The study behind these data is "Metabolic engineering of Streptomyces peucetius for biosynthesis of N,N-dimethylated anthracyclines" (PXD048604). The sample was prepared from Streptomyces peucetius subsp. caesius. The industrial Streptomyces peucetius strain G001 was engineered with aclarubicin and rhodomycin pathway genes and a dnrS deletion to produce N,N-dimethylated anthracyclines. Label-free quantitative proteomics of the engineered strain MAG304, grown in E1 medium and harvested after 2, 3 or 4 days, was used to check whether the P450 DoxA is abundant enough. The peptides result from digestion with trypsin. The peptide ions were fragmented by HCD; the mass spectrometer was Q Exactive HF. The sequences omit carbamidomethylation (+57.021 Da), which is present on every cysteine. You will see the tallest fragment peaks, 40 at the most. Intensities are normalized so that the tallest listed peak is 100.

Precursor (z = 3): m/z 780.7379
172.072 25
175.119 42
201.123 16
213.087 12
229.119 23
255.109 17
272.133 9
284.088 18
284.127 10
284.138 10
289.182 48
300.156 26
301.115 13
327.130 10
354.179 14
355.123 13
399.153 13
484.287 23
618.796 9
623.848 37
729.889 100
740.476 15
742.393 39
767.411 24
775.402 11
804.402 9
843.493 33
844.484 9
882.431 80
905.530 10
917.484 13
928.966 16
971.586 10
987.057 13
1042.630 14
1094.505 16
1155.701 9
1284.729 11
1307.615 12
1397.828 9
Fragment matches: 175.119 = y1 | 213.087 = int DP | 255.109 = b2-NH3 | 272.133 = b2 | 289.182 = y4++ | 354.179 = b3-NH3 | 399.153 = int PGED | 484.287 = b4 | 618.796 = b12++ | 623.848 = y11++ | 729.889 = y13++ | 742.393 = y20+++ | 767.411 = b7 | 804.402 = y6-NH3 | 882.431 = b8 | 917.484 = y7-NH3 | 928.966 = y17++ | 1094.505 = b10 | 1307.615 = b13
Sequence: DRVLPGEDPDAAAVLEDVFRR [90%]
Modifications: none; Mass error: +2.1 ppm; Intensity explained: 63%; Bonds covered: 10 of 20; Measured neutral mass: 2339.192 Da